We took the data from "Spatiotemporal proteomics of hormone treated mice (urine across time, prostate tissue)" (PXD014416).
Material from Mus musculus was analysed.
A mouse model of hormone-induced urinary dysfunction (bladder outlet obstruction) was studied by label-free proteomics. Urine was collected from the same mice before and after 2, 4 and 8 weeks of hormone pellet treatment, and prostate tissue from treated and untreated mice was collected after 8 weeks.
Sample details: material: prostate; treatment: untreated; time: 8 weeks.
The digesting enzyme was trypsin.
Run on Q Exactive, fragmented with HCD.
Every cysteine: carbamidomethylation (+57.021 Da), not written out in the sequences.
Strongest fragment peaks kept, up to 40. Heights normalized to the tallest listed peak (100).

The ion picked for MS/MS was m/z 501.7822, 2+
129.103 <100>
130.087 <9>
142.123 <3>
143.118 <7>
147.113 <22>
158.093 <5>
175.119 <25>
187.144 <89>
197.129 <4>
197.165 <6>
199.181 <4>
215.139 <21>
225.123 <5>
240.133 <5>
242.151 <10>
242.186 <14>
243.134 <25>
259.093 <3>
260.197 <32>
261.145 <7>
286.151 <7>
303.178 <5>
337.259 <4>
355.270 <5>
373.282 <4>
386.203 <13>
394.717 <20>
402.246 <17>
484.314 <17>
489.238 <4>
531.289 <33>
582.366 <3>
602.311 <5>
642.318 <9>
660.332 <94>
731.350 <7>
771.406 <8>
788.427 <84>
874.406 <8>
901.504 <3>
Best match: TLKEEVQR
Posterior probability: 0.99
Molecular formula: C42H75N13O15
Theoretical neutral mass: 1001.5506 Da
Mass error: -0.7 ppm
Matched intensity: 61%
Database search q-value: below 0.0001
Precursor neutral mass: 1001.550 Da
Residues whose order the peaks leave open: none
Peak labels:
158.093  y1-17
175.119  y1
187.144  a2
197.129  b2-18
215.139  b2
242.186  int LK
259.093  int EE
286.151  y2-17
303.178  y2
386.203  y6-17^2
394.717  y6^2
402.246  y3
531.289  y4
642.318  y5-18
660.332  y5
771.406  y6-17
788.427  y6
901.504  y7